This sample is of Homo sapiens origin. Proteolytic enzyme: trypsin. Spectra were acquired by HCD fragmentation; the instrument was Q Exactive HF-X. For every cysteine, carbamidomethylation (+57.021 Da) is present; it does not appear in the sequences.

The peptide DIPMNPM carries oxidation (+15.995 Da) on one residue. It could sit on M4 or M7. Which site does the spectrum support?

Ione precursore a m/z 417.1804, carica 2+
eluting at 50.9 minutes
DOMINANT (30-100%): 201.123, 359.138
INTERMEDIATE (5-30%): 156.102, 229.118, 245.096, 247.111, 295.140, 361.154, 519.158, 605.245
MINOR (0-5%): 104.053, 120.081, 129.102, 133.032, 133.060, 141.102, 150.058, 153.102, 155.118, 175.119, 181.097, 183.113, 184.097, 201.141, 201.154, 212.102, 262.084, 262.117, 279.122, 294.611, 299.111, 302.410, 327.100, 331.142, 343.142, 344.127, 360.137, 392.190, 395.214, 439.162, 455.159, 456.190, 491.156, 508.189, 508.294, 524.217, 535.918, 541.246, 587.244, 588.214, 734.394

The modification sits at M4, so the peptide is DIPM(ox)NPM. There is a fit between y1 at 150.058, y2 at 247.111 and y3 at 361.154 and M4, and none between y1 at 150.058, y2 at 247.111 and y3 at 361.154 and M7.

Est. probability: 0.98
Peak annotations: a2 201.123, int. PM(ox)N 359.138, int. PM(ox) 245.096, y2 247.111, y5 605.245, y3 361.154, b2 229.118, y5-CH4SO 541.246, int. PM(ox)NP 456.190, imm. M 104.053, y3-NH3 344.127, int. M(ox)N 262.084, y5-NH3 588.214, y1 150.058, y3-H2O 343.142, y4 508.189, b5 587.244, int. NP 212.102